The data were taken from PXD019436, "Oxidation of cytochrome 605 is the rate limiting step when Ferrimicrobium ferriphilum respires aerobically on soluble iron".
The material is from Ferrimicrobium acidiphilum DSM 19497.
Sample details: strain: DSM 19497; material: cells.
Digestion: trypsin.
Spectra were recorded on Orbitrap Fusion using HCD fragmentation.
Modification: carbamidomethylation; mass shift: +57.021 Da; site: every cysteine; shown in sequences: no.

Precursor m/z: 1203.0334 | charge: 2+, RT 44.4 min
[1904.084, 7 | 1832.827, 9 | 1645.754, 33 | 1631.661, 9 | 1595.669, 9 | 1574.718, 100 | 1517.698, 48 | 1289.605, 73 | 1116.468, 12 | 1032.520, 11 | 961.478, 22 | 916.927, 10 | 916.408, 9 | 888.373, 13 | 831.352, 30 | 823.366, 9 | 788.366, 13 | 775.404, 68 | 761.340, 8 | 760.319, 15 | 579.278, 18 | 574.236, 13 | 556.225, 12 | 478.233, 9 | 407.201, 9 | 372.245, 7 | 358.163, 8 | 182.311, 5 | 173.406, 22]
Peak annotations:
407.201 → y3
478.233 → y4
579.278 → y5
775.404 → y7
961.478 → y8
1032.520 → y9
1289.605 → y11
1517.698 → y13
1574.718 → y14
1645.754 → y15
358.163 → b3
574.236 → b5
760.319 → b6
831.352 → b7
888.373 → b8
1116.468 → b10
556.225 → b5-H2O
Possible peptides: {"DLESEWAGPMPCAWPVTAEMK": 0.99}
Modified residues: only the fixed ones | Molecular formula: C106H157N25O33S3 | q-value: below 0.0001 | From protein: Carbon monoxide dehydrogenase large chain (cutL1, A0A0D8FW69) | Taxon: Ferrimicrobium acidiphilum | Observed mass: 2404.052 Da | Residues the ladder does not order: D1-E3, S4-E5, P9-M10, P11-C12, P15-V16, E19-K21